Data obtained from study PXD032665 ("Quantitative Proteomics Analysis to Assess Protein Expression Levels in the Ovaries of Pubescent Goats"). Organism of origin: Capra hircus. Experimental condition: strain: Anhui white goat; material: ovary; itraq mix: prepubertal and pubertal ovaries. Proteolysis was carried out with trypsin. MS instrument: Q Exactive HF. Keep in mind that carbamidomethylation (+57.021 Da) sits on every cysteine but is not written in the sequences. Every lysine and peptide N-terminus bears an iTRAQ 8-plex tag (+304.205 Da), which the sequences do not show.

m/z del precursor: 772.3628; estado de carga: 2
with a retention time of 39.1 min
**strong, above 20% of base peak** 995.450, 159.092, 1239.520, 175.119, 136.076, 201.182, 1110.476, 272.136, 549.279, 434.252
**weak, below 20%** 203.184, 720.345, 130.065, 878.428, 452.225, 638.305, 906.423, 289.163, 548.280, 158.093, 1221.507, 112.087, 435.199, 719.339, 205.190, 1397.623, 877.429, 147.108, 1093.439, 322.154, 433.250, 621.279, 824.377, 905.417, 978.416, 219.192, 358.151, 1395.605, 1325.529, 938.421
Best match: EDGGGWWYNR
Confidence: almost certain
Chemical formula: C63[13C]7H94N19[15N]O20
Theoretical neutral mass: 1542.7158 Da
Explained intensity: 69%
Taxon: Capra hircus
Residues whose order the peaks leave open: none
Explained peaks: y8 995.450; W immonium 159.092; y1 175.119; Y immonium 136.076; y9 1110.476; y2-NH3 272.136; b2 549.279; b1 434.252; b5 720.345; a6 878.428; y3 452.225; y4 638.305; b6 906.423; y2 289.163; y1-NH3 158.093; R-NH3 immonium 112.087; y3-NH3 435.199; y9-NH3 1093.439; y4-NH3 621.279; y5 824.377; y8-NH3 978.416; int(GGGW) 358.151; y7 938.421